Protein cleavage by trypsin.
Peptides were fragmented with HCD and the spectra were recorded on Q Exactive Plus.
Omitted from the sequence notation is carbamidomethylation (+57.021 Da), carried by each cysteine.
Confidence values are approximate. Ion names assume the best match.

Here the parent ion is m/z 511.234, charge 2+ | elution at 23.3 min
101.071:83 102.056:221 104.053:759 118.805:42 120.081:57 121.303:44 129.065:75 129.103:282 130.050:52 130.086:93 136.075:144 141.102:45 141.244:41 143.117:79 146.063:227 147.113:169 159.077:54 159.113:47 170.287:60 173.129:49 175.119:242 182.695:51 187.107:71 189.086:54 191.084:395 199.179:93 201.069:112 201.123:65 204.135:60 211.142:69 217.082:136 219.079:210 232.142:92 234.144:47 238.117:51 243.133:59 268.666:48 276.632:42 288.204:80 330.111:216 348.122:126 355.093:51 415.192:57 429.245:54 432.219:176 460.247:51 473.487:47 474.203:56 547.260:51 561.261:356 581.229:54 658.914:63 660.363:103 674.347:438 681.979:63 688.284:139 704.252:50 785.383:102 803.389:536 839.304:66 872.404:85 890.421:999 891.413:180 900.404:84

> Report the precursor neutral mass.
Neutral mass: 1020.453 Da; formula: (m/z − 1.00728) × 2.

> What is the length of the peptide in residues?
8 residues long.

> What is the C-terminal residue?
Glutamate, E.

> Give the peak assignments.
y3 +RQE: 432.219
y4 +E: 561.261
y5 +L: 674.347
y6 +E: 803.389
y7 +S: 890.421
b2 +MS: 219.079
b3 +E: 348.122
y1-H2O: 130.050
y3-NH3: 415.192
y6-H2O: 785.383
y7-H2O: 872.404
b2-H2O: 201.069
b3-H2O: 330.111
a2: 191.084
int. SE-CO: 189.086
int. SE: 217.082
int. EL: 243.133
imm(Q): 101.071
imm(E): 102.056
imm(M): 104.053

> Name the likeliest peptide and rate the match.
MSELERQE
Confidence in the match: 99%
Runners-up: none